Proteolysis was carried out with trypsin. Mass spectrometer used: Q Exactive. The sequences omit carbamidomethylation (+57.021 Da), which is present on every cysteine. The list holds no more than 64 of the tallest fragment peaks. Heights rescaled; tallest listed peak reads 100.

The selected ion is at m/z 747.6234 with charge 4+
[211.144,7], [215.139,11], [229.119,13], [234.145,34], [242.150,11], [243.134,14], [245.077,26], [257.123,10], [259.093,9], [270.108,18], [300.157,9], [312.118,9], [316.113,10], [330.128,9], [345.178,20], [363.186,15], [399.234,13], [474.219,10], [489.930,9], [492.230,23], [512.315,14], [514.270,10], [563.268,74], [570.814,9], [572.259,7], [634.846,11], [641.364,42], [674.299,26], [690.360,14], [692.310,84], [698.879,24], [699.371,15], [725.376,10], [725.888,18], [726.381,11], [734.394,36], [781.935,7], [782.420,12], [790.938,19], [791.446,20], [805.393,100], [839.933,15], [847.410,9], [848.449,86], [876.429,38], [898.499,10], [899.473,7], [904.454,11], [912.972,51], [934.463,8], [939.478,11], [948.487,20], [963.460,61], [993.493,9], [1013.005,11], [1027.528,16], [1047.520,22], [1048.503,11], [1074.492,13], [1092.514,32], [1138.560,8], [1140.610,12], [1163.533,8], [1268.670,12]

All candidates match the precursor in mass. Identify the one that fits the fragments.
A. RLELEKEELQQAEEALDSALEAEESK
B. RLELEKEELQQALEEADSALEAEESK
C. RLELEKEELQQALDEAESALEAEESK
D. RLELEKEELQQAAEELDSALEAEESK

C

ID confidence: 99%
Marked peaks: 234.15 = y2, 363.19 = y3, 492.23 = y4, 563.27 = y5, 692.31 = y6, 805.39 = y7, 876.43 = y8, 963.46 = y9, 1092.51 = y10, 1163.53 = y11, 399.23 = b3, 512.32 = b4, 641.36 = b5, 898.50 = b7, 1027.53 = b8, 514.27 = b8++, 1140.61 = b9, 570.81 = b9++, 1268.67 = b10, 634.85 = b10++, 698.88 = b11++, 734.39 = b12++, 489.93 = b12+++, 790.94 = b13++, 848.45 = b14++, 912.97 = b15++, 948.49 = b16++, 1013.01 = b17++, 345.18 = y3-H2O, 474.22 = y4-H2O, 674.30 = y6-H2O, 1074.49 = y10-H2O, 690.36 = b11-NH3++, 725.38 = b12-H2O++, 725.89 = b12-NH3++, 781.94 = b13-H2O++, 782.42 = b13-NH3++, 839.93 = b14-NH3++, 904.45 = b15-NH3++, 939.48 = b16-H2O++, 1047.52 = b18-H2O++, 215.14 = int. LE-CO, 229.12 = int. LD, 242.15 = int. LQ, 243.13 = int. LE, 245.08 = int. DE, 257.12 = int. QQ, 259.09 = int. EE, 300.16 = int. ALD, 312.12 = int. EAE-H2O, 316.11 = int. DEA, 330.13 = int. EAE, 791.45 = b13++ isotope